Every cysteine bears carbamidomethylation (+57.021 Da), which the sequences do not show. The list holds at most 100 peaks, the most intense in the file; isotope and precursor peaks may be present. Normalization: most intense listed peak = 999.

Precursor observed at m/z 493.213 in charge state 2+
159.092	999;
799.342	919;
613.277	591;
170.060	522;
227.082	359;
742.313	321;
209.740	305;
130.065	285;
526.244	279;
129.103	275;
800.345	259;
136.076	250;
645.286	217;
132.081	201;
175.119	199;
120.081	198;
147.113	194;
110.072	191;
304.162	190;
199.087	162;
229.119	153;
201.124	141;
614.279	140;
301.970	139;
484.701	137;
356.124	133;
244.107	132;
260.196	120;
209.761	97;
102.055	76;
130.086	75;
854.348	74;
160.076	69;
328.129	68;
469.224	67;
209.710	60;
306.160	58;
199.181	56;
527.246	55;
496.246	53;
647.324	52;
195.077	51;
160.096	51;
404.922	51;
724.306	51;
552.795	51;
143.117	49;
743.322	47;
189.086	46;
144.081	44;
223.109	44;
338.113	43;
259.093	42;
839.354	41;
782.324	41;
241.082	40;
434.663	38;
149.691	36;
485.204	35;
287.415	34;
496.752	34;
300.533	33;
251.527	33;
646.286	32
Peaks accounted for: 159.092 [Imm-W], 799.342 [y7], 613.277 [y5], 742.313 [y6], 526.244 [y4], 800.345 [y7 13C], 136.076 [Imm-Y], 175.119 [y1], 614.279 [y5 13C], 484.701 [precursor-NH3^2], 244.107 [b2], 102.055 [Imm-E], 469.224 [y3], 306.160 [y2], 527.246 [y4 13C], 160.096 [Imm-W 13C], 724.306 [y6-H2O], 743.322 [y6 13C], 485.204 [precursor-NH3^2 13C]
Call: WGESGYMR [high, 99%]
PTMs: none
Chemical formula: C43H60N12O13S
Calculated monoisotopic mass: 984.4124 Da
Bond coverage: 7 of 7
Precursor neutral mass: 984.411 Da
Order not shown by the fragments: none

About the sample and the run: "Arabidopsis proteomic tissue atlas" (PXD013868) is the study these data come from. The sample was taken from Arabidopsis thaliana. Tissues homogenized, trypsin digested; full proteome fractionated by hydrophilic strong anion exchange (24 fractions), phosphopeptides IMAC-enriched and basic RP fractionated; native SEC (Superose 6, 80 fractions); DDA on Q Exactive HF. Sample conditions: strain: Columbia-0; genotype: wild type. Proteins were digested with trypsin. Measured on Q Exactive HF (HCD).